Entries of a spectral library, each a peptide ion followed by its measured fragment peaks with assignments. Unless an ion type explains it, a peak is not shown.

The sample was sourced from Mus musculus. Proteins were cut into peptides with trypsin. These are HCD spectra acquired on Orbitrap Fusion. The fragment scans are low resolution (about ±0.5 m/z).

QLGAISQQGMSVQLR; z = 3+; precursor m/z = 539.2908
157.1 23 y1-H2O
175.1 18 y1
214.2 15 a2
242.1 16 b2
282.1 13 b3-NH3
288.2 13 y2
340.8 12 b7-H2O^2+
342.2 14 a4
352.2 14 b4-H2O
353.2 23 b4-NH3
370.2 23 b4
416.3 24 y3
465.3 17 b5-H2O
466.3 18 b5-NH3
483.3 22 b5
515.3 32 y4
516.2 13 y4 M+1
552.3 13 b6-H2O
584.4 15 y5-H2O
602.4 95 y5
603.3 31 y5 M+1
733.4 29 y6
734.4 13 y6 M+1
790.5 100 y7
791.4 42 y7 M+1
866.4 9 b9-NH3
883.5 10 b9
900.5 4 y8-H2O
901.5 14 y8-NH3
902.5 7 y8-NH3 M+1
918.5 27 y8
919.5 19 y8 M+1
1046.5 2 y9
1047.6 2 y9 M+1
1133.5 1 y10
Probability: 0.99

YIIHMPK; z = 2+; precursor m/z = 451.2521
129.1 44 y1-H2O
147.2 20 y1
244.2 40 y2
249.2 100 a2
277.2 22 b2
313.3 13 y5^2+
375.2 34 y3
495.3 10 y4-NH3
512.3 26 y4
513.3 11 y4 M+1
527.3 9 b4
625.4 50 y5
626.4 23 y5 M+1
737.4 4 b6-H2O
738.4 15 y6
739.4 9 y6 M+1
Probability: 0.99

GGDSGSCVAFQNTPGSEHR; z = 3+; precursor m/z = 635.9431
175.1 37 y1
230.1 21 b3
312.2 17 y2
317.1 12 b4
341.7 38 y6^2+
585.3 18 y5
682.4 100 y6
683.4 47 y6 M+1
795.6 29 y15^2+
897.4 34 y8
925.1 8 y18^2+
1008.5 9 y9-NH3
1009.4 7 b11
1025.5 24 y9
1026.5 15 y9 M+1
1172.6 12 y10
1173.6 9 y10 M+1
1226.6 5 y11-NH3
1243.6 9 y11
Probability: 0.99